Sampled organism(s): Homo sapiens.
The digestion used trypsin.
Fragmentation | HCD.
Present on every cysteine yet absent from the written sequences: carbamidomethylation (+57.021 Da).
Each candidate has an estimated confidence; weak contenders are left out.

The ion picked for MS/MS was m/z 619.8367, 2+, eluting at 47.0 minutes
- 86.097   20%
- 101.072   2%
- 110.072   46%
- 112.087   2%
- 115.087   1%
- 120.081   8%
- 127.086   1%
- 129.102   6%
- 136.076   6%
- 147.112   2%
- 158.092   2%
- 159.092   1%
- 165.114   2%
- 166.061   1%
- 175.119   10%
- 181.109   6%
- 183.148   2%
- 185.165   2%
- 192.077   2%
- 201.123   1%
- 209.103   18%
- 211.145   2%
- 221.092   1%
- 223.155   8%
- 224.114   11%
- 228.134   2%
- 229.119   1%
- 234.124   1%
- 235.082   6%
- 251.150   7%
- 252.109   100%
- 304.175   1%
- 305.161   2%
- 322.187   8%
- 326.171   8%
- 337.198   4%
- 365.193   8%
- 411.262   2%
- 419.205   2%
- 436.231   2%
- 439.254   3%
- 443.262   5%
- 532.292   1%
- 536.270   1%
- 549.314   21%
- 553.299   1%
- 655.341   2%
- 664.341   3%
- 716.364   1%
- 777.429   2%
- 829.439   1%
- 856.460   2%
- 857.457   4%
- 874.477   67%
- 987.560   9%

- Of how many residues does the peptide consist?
  The peptide is 10 residues long.

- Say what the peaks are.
  y1 175.119
y2 322.187
y3 436.231
y4 549.314
y5 664.341
y6 777.429
y7 874.477
y8 987.560
b2 252.109
b3 365.193
y1-NH3 158.092
y2-H2O 304.175
y2-NH3 305.161
y3-NH3 419.205
y4-NH3 532.292
y7-H2O 856.460
y7-NH3 857.457
a2 224.114
a3 337.198
internal-LP-CO 183.148
internal-LD-CO 201.123
internal-LP 211.145
internal-HL-CO 223.155
internal-IN 228.134
internal-LD 229.119
internal-HL 251.150
internal-PLD 326.171
internal-LPLD 439.254
internal-PLDIN 553.299
L/I immonium 86.097
H immonium 110.072
R-NH3 immonium 112.087
F immonium 120.081

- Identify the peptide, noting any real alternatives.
  [+43.0058]-AHLPLDINFR (confidence 99%)